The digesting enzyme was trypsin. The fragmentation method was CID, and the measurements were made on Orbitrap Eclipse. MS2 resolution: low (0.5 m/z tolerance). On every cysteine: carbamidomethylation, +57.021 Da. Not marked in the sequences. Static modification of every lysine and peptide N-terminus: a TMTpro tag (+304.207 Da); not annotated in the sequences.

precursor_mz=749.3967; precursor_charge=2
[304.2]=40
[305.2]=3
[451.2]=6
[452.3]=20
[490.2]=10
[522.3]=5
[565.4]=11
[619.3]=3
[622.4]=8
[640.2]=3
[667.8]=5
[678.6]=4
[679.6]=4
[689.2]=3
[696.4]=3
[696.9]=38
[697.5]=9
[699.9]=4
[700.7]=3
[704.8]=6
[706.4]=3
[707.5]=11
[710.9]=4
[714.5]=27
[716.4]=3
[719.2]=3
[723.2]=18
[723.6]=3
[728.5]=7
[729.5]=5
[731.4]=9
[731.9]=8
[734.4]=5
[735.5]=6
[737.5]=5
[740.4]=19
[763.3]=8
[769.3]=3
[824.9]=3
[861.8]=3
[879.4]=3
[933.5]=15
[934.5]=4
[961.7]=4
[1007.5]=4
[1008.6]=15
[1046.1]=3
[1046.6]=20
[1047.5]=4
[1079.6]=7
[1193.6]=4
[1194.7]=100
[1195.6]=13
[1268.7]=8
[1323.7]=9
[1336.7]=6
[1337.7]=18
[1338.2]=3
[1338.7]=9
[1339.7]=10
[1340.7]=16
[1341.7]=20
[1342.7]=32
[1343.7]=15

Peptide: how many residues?
11 residues long.

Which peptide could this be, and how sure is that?
FIGLGSEADER - high

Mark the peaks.
304.2 -> y2, 452.3 -> b1, 490.2 -> y4, 565.4 -> b2, 619.3 -> y5, 622.4 -> b3, 706.4 -> y6, 707.5 -> a4, 735.5 -> b4, 740.4 -> p-H2O^2, 763.3 -> y7, 879.4 -> b6, 933.5 -> y9, 934.5 -> y9 iso1, 1008.6 -> b7, 1046.6 -> y10, 1047.5 -> y10 iso1, 1079.6 -> b8, 1194.7 -> b9, 1195.6 -> b9 iso1, 1323.7 -> b10

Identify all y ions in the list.
y2, y4, y5, y6, y7, y9 and y10.

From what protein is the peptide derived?
DUF676 domain-containing protein (KY5_3666, A0A291QB45), residues 341 to 351.

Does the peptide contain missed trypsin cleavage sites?
No missed cleavages.